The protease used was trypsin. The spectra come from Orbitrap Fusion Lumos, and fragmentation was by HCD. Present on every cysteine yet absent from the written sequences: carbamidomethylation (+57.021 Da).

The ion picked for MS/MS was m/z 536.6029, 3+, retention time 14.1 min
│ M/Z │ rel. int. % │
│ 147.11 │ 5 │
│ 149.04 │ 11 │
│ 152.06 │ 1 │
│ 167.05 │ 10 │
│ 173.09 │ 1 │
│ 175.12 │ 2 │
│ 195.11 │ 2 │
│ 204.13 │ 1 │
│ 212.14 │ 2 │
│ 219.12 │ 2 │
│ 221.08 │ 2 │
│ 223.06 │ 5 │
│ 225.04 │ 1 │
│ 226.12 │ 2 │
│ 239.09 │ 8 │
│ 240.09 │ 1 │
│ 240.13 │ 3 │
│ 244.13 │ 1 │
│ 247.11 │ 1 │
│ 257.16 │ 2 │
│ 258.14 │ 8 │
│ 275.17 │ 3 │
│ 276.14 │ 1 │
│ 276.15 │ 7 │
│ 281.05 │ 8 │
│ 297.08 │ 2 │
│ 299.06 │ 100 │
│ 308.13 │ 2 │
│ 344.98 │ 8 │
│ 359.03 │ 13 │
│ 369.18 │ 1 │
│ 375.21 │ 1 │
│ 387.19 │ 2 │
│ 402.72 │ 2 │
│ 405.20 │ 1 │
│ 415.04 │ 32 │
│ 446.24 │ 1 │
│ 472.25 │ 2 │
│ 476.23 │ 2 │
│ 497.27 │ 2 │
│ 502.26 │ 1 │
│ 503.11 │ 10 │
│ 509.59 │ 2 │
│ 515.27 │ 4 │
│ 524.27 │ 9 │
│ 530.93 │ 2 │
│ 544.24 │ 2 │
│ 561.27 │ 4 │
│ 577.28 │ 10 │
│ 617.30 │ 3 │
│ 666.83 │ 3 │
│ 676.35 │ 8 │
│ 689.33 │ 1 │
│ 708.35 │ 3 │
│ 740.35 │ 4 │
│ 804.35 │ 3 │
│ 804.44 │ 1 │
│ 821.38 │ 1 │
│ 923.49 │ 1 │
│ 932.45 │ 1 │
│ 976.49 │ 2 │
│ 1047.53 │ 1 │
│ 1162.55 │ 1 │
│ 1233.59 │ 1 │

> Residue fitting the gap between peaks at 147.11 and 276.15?
Here the gap is 129.04, a match for glutamate (E) with its residue mass of 129.04.

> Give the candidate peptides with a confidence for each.
KM(+15.99)VADAGDKVTAEEK - confident, 99%

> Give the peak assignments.
147.11 y_1 | 212.14 b_2-64 | 258.14 y_2-18 | 276.14 b_2 | 276.15 y_2 | 375.21 b_3 | 387.19 y_3-18 | 402.72 y_7(2+) | 405.20 y_3 | 446.24 b_4 | 476.23 y_4 | 497.27 b_5-64 | 515.27 y_10-18(2+) | 524.27 y_10(2+) | 530.93 precursor-17(3+) | 544.24 b_5-17 | 561.27 b_5 | 577.28 y_5 | 617.30 y_12(2+) | 676.35 y_6 | 689.33 b_7 | 708.35 y_14-64(2+) | 740.35 y_14(2+) | 804.35 b_8 | 804.44 y_7 | 932.45 b_9 | 976.49 y_9 | 1047.53 y_10 | 1162.55 y_11 | 1233.59 y_12

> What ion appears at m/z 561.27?
The ion at m/z 561.27 is b_5, corresponding to the first 5 residues (KMVAD), charge 1+.

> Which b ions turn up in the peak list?
b2, b3, b4, b5, b7, b8 and b9.

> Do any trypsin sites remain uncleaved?
2 missed: after K1 and K9.

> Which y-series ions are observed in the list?
y1, y2, y3, y4, y5, y6, y7, y9, y10, y11, y12 and y14.